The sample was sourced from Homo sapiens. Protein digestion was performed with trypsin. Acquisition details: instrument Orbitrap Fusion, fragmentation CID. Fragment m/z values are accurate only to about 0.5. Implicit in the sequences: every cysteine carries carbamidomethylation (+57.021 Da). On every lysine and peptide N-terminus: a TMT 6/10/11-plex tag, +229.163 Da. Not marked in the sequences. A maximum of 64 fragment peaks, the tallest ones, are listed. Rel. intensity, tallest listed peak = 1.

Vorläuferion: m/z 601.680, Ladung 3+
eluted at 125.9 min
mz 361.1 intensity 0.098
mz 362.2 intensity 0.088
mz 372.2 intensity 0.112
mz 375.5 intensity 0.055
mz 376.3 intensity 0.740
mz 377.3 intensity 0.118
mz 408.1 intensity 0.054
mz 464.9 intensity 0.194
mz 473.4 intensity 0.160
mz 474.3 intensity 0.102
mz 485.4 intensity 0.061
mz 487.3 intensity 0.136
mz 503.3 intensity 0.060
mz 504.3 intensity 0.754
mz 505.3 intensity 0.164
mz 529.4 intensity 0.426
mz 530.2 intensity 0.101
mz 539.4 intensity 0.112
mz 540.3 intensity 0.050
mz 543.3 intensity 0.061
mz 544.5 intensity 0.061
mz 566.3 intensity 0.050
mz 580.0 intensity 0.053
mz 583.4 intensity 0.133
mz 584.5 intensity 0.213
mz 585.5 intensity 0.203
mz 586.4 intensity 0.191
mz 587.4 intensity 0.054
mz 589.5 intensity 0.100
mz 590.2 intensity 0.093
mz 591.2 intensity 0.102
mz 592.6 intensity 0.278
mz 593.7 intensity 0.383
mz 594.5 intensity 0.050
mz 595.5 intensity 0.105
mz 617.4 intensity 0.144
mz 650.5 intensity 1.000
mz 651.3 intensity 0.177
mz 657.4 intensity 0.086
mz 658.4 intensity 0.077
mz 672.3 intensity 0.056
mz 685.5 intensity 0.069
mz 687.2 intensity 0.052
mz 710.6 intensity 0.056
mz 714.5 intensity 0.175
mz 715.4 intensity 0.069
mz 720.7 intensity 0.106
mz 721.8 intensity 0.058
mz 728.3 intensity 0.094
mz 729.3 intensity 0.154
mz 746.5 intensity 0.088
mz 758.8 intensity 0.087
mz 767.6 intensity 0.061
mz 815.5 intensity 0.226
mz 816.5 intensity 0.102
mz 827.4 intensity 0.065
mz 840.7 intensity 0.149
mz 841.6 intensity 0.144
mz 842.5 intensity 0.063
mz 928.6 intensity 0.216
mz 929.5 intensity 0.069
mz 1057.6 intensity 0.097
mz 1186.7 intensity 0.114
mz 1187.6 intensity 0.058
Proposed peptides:
  DLQTQLEELQK, 0.99
Molecular formula: C73[13C]8H137N17[15N]2O26
Bond coverage: 6 of 10
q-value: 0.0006
Fragment assignments:
y1 376.3
y1 iso1 377.3
b6++ 464.9
y2-NH3 487.3
y2 504.3
y2 iso1 505.3
b7++ 529.4
b8++ 593.7
y3 617.4
b9++ 650.5
b10++ 714.5
y4 746.5
b5 815.5
b5 iso1 816.5
b6 928.6
b6 iso1 929.5
b7 1057.6
b8 1186.7
b8 iso1 1187.6